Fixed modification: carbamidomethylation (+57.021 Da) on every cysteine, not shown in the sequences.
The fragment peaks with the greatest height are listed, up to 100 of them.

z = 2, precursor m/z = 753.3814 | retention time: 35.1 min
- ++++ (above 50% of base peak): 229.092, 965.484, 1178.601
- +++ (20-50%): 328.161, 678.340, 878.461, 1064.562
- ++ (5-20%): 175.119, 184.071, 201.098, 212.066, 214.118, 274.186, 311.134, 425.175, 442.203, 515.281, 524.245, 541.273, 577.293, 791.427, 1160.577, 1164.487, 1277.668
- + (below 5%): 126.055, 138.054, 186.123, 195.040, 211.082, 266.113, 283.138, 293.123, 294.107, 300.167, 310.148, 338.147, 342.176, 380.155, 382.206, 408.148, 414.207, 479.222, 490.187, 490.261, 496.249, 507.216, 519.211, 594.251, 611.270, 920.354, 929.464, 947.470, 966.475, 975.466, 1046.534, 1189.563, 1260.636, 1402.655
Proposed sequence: NNVNVSSLTSSEVR
Confidence: 0.99
Could also be: none found
Modifications: none
Mass error: +0.1 ppm
Explained intensity: 86%
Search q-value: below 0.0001
Source protein: MPN domain-containing protein (SMACR_02111, A0A8S8ZKF6)
Taxon: Sordaria macrospora
Peaks accounted for:
| m/z | ion |
|---|---|
| 175.12 | y1 |
| 186.12 | int. NV-28 |
| 201.10 | a2 |
| 211.08 | b2-18 |
| 212.07 | b2-17 |
| 214.12 | int. NV |
| 229.09 | b2 |
| 274.19 | y2 |
| 300.17 | a3 |
| 310.15 | b3-18 |
| 311.13 | b3-17 |
| 328.16 | b3 |
| 414.21 | a4 |
| 425.18 | b4-17 |
| 442.20 | b4 |
| 490.26 | y4 |
| 524.25 | b5-17 |
| 541.27 | b5 |
| 577.29 | y5 |
| 611.27 | b6-17 |
| 678.34 | y6 |
| 791.43 | y7 |
| 878.46 | y8 |
| 929.46 | b9 |
| 947.47 | y9-18 |
| 965.48 | y9 |
| 1046.53 | y10-18 |
| 1064.56 | y10 |
| 1160.58 | y11-18 |
| 1178.60 | y11 |
| 1260.64 | y12-17 |
| 1277.67 | y12 |

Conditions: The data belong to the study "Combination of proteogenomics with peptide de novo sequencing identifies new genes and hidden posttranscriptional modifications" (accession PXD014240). The specimen is from Sordaria macrospora. Experimental condition: strain: R19027 (wild type); genotype: wild type; genome: PRJNA391581; material: mycelium; time: 7 days; medium: BMM liquid medium; method: trypsin digestion, pH 8. Protein digestion was performed with trypsin.